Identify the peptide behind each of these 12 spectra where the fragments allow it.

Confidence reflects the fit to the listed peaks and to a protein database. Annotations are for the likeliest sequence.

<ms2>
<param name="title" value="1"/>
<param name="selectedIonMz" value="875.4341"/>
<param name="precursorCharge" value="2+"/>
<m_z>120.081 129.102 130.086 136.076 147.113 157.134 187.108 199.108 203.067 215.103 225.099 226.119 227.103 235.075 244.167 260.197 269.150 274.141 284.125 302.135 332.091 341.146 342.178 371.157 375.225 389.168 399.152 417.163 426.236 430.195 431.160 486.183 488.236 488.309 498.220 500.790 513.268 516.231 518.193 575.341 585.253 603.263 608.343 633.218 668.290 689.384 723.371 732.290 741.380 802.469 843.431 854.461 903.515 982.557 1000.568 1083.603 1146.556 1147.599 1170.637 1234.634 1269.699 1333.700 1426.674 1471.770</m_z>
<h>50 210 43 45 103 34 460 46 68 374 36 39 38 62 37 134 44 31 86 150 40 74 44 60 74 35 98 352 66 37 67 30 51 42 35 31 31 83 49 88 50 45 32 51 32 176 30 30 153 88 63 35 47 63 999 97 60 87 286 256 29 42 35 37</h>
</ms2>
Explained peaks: {"147.113": "y1 +K", "260.197": "y2 +L", "375.225": "y3 +D", "488.309": "y4 +L", "575.341": "y5 +S", "689.384": "y6 +N", "802.469": "y7 +I", "903.515": "y8 +T", "1000.568": "y9 +P", "500.790": "y9²⁺", "1147.599": "y10 +M[Oxidation]", "1234.634": "y11 +S", "1333.700": "y12 +V", "215.103": "b2 +DV", "302.135": "b3 +S", "417.163": "b4 +D", "516.231": "b5 +V", "603.263": "b6 +S", "129.102": "y1-H2O", "130.086": "y1-NH3", "982.557": "y9-H2O", "1083.603": "y10-CH4SO", "1170.637": "y11-CH4SO", "1269.699": "y12-CH4SO", "1471.770": "y14-CH4SO", "284.125": "b3-H2O", "399.152": "b4-H2O", "498.220": "b5-H2O", "585.253": "b6-H2O", "732.290": "b7-H2O", "1426.674": "b14-CH4SO", "187.108": "a2", "274.141": "a3", "389.168": "a4", "488.236": "a5", "843.431": "precursor-CH4SO²⁺", "199.108": "PT internal", "203.067": "SD internal", "235.075": "SM[Oxidation] internal", "426.236": "PTIN internal", "430.195": "NSLD internal", "513.268": "PTINS internal"}
Leading candidate: DVSDVSM[Oxidation]PTINSLDLK - very strong, 99%
Formula: C73H124N18O29S; Bond coverage: 14 of 15

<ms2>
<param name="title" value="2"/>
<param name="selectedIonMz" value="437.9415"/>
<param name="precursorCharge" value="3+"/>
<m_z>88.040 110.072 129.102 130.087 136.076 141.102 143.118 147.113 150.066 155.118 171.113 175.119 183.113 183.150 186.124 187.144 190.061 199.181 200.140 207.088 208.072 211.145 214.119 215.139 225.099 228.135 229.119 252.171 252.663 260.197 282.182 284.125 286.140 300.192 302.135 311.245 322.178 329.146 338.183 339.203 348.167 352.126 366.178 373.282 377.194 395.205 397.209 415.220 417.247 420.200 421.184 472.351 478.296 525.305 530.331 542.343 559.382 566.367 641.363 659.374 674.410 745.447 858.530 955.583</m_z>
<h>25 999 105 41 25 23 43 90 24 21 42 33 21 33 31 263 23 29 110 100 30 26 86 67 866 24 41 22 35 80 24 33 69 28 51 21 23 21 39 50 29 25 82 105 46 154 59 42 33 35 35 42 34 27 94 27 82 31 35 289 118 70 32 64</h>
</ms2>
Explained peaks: no ion series assigned
Leading candidate: unassigned

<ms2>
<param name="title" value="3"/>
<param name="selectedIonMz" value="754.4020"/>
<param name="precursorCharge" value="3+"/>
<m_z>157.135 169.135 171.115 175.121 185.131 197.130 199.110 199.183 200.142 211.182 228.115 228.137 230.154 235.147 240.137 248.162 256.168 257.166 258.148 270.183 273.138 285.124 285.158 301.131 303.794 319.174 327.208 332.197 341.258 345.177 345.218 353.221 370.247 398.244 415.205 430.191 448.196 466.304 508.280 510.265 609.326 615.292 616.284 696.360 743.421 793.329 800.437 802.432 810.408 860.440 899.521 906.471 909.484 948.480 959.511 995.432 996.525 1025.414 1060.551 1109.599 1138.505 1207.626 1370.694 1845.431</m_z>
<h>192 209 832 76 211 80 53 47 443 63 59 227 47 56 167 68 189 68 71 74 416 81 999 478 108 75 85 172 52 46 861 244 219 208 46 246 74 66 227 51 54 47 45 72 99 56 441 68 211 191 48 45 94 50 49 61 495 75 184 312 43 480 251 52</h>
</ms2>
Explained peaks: no ion series assigned
Leading candidate: no peptide assigned

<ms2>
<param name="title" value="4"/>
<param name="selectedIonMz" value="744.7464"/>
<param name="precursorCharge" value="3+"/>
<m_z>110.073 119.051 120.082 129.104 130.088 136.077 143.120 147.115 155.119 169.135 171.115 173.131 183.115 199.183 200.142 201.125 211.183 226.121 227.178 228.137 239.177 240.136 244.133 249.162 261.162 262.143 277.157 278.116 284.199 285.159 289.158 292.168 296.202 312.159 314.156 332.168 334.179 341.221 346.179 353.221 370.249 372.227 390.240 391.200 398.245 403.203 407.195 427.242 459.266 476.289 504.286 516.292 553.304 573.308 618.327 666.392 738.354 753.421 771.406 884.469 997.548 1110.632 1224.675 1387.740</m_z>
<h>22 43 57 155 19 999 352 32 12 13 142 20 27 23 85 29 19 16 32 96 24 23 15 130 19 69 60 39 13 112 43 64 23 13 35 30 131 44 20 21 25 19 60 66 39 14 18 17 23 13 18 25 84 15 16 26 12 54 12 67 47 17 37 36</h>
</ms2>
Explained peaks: {"147.115": "y1 +K", "262.143": "y2 +D", "390.240": "y3 +K", "553.304": "y4 +Y", "277.157": "y4²⁺", "666.392": "y5 +I", "753.421": "y6 +S", "884.469": "y7 +M", "997.548": "y8 +I", "1110.632": "y9 +L", "1224.675": "y10 +N", "1387.740": "y11 +Y", "171.115": "b2 +GI", "334.179": "b3 +Y", "504.286": "b5 +LG", "129.104": "y1-H2O", "130.088": "y1-NH3", "244.133": "y2-H2O", "372.227": "y3-H2O", "143.120": "a2", "476.289": "a5", "173.131": "SI-CO internal", "183.115": "SI-H2O internal", "199.183": "LI-CO internal", "200.142": "LN-CO internal", "201.125": "SI internal", "227.178": "LI internal", "228.137": "LN internal", "278.116": "YN internal", "284.199": "LGL internal", "285.159": "GLN internal", "292.168": "YK internal", "314.156": "IMS-H2O internal", "332.168": "IMS internal", "341.221": "LNL internal", "391.200": "NLY internal", "398.245": "LGLN internal", "407.195": "YKD internal", "136.077": "Imm-Y"}
Leading candidate: GIYLGLNLYNLIMSIYKDK selected as M+1 - weak, 50% or GIYLGLN[Deamidated]LYNLIMSIYKDK - weak, 40%

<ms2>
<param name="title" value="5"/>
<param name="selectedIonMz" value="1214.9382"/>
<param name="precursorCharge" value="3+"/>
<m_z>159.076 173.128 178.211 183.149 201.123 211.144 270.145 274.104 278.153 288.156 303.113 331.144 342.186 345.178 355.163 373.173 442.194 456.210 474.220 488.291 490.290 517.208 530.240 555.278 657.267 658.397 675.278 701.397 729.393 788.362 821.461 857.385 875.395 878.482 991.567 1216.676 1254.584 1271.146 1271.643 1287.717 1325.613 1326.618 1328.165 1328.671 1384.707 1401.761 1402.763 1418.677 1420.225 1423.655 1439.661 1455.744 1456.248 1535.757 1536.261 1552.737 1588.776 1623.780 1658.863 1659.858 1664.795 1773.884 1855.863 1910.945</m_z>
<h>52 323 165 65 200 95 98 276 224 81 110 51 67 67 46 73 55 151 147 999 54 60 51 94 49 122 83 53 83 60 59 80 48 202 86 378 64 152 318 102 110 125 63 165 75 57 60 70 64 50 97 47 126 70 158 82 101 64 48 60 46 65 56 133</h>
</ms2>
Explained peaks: {"278.153": "y2 +MK", "488.291": "y4 +PI", "658.397": "y6 +GI", "821.461": "y7 +Y", "878.482": "y8 +G", "991.567": "y9 +L", "1216.676": "y11 +PQ", "1287.717": "y12 +A", "1401.761": "y13 +N", "1658.863": "y15 +EQ", "1773.884": "y16 +D", "1910.945": "y17 +H", "1271.146": "y23²⁺", "1328.165": "y24²⁺ +N", "1384.707": "y25²⁺ +I", "1420.225": "y26²⁺ +A", "1455.744": "y27²⁺ +A", "1535.757": "y28²⁺ +C[Carbamidomethyl]", "201.123": "b2 +SI", "288.156": "b3 +S", "474.220": "b5 +AD", "875.395": "b9", "1326.618": "b25²⁺", "270.145": "b3-H2O", "456.210": "b5-H2O", "555.278": "b6-H2O", "857.385": "b9-H2O", "173.128": "a2", "159.076": "SA internal", "183.149": "PL-CO internal", "211.144": "PL internal", "274.104": "SAD internal", "303.113": "C[Carbamidomethyl]AA internal", "331.144": "VC[Carbamidomethyl]A internal", "342.186": "PIM internal", "373.173": "SADV internal", "1271.643": "y23²⁺ M+1", "1328.671": "y24²⁺ M+1", "1402.763": "y13 M+1", "1456.248": "y27²⁺ M+1", "1536.261": "y28²⁺ M+1", "1659.858": "y15 M+1"}
Leading candidate: SISADVC[Carbamidomethyl]AAINPLFSSVHDEQNAPQLGYGIPIMK - very strong, 99%
Formula: C160H252N42O51S2; Bond coverage: 21 of 33

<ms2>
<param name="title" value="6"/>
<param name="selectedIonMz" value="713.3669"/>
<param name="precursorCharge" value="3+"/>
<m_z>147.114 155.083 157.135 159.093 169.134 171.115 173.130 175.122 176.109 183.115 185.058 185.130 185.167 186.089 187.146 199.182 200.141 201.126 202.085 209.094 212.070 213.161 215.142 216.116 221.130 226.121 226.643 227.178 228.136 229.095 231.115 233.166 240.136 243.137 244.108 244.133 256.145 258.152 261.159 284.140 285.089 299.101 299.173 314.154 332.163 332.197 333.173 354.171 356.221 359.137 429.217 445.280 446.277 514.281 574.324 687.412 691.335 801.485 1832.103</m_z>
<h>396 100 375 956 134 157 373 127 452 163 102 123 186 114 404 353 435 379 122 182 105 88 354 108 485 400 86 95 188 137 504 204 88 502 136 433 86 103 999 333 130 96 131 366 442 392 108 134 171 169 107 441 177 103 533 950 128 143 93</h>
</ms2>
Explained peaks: no ion series assigned
Leading candidate: not identified

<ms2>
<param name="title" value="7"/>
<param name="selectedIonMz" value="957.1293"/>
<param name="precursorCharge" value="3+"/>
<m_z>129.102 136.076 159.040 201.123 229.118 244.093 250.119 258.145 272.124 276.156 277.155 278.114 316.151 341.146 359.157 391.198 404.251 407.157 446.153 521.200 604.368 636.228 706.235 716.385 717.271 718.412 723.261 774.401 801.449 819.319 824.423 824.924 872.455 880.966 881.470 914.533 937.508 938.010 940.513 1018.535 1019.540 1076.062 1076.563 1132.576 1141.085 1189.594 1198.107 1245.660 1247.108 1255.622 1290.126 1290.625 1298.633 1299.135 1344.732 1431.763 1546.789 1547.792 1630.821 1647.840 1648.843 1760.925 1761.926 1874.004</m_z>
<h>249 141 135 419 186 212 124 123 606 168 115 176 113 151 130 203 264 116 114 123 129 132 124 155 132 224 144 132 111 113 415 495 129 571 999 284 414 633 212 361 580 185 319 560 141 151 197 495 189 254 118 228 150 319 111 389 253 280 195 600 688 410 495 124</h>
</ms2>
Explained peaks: no ion series assigned
Leading candidate: no peptide assigned

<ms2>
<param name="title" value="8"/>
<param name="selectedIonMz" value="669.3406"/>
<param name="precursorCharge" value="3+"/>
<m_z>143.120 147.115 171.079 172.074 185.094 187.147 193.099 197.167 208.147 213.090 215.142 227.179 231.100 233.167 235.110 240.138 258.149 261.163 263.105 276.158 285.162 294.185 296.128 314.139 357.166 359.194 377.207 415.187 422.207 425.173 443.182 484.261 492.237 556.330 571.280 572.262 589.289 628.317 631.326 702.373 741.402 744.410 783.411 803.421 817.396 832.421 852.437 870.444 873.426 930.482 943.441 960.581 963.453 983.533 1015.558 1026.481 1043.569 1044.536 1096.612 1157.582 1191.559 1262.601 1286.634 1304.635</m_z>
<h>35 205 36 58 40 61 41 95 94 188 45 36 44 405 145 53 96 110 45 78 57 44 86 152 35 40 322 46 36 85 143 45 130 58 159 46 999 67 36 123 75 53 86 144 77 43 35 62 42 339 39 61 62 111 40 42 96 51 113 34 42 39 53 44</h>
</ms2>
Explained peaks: no ion series assigned
Leading candidate: no peptide assigned

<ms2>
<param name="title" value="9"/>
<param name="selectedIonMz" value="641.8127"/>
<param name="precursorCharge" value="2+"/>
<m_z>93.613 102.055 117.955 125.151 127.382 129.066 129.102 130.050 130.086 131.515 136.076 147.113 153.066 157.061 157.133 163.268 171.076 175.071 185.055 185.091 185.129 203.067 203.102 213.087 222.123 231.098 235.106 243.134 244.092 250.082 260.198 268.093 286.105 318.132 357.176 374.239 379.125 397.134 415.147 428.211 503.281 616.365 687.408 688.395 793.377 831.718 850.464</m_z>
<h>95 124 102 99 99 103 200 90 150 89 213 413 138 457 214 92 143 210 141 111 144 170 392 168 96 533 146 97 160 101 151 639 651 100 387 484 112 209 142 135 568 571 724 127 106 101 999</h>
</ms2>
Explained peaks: {"147.113": "y1 +K", "260.198": "y2 +L", "374.239": "y3 +N", "503.281": "y4 +E", "616.365": "y5 +I", "687.408": "y6 +A", "850.464": "y7 +Y", "203.067": "b2 +N[Deamidated]S", "129.102": "y1-H2O", "130.086": "y1-NH3", "185.055": "b2-H2O", "286.105": "b3-H2O", "415.147": "b4-H2O", "175.071": "a2", "157.133": "AI-CO internal", "185.129": "AI internal", "203.102": "TE-CO internal", "213.087": "TE-H2O internal", "231.098": "TE internal", "235.106": "YA internal", "243.134": "IE internal", "244.092": "EN internal", "318.132": "STE internal", "357.176": "IEN internal", "428.211": "AIEN internal", "102.055": "Imm-E", "136.076": "Imm-Y"}
Leading candidate: N[Deamidated]STEYAIENLK - very strong, 99%
Formula: C55H87N13O22; Bond coverage: 8 of 10

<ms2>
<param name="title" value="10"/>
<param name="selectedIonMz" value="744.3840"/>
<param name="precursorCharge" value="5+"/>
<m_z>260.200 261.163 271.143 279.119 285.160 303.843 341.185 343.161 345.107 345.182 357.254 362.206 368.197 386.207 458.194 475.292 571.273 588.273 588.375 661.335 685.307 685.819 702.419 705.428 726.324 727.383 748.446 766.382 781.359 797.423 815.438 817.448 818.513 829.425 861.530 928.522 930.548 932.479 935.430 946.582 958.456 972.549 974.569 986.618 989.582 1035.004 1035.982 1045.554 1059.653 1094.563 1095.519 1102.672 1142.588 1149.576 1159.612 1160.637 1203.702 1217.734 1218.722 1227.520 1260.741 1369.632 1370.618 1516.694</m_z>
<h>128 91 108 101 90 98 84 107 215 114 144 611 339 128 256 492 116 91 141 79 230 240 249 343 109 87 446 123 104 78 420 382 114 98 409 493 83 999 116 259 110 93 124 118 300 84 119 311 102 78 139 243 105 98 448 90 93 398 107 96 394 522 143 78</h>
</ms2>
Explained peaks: no ion series assigned
Leading candidate: not identified

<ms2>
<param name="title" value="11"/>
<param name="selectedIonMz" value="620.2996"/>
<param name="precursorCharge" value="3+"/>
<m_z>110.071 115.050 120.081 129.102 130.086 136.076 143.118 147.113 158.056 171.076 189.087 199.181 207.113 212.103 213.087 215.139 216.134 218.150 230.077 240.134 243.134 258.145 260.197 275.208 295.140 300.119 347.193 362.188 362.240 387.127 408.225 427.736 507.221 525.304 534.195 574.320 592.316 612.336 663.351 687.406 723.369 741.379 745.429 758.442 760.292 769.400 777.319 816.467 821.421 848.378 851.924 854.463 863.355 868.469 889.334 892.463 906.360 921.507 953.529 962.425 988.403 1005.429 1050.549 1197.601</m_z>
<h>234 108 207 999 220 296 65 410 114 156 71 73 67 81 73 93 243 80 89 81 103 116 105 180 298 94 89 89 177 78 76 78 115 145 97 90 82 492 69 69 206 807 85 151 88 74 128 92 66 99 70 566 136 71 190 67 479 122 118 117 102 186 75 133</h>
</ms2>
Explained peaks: {"147.113": "y1 +K", "275.208": "y2 +K", "362.240": "y3 +S", "525.304": "y4 +Y", "612.336": "y5 +S", "741.379": "y6 +E", "854.463": "y7 +I", "427.736": "y7²⁺", "953.529": "y8 +V", "1197.601": "y10 +DE", "663.351": "y11²⁺ +K", "851.924": "y14²⁺ +DN[Deamidated]F", "906.360": "b7", "1005.429": "b8 +V", "129.102": "y1-H2O", "130.086": "y1-NH3", "723.369": "y6-H2O", "362.188": "y6-H2O²⁺", "760.292": "b6-NH3", "889.334": "b7-NH3", "988.403": "b8-NH3", "848.378": "b14-NH3²⁺", "215.139": "IE-CO internal", "216.134": "SK internal", "243.134": "IE internal", "120.081": "Imm-F", "136.076": "Imm-Y"}
Leading candidate: [Acetyl]-NDN[Deamidated]FKDEVIESYSKK - weak, 45% or [Acetyl]-N[Deamidated]DNFKDEVIESYSKK - weak, 45%
The doubt is over which residue is modified.

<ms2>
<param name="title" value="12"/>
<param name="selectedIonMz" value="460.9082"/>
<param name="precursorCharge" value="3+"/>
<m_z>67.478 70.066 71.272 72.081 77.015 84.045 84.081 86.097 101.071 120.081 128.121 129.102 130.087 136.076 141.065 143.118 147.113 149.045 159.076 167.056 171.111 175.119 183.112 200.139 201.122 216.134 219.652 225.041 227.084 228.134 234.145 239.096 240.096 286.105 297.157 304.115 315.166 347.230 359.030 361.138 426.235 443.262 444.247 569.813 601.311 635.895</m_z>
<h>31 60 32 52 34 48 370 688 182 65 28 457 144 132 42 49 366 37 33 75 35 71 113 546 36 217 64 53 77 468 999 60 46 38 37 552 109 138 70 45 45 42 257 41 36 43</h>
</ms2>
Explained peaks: no ion series assigned
Leading candidate: not identified

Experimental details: Sample origin: Borreliella burgdorferi. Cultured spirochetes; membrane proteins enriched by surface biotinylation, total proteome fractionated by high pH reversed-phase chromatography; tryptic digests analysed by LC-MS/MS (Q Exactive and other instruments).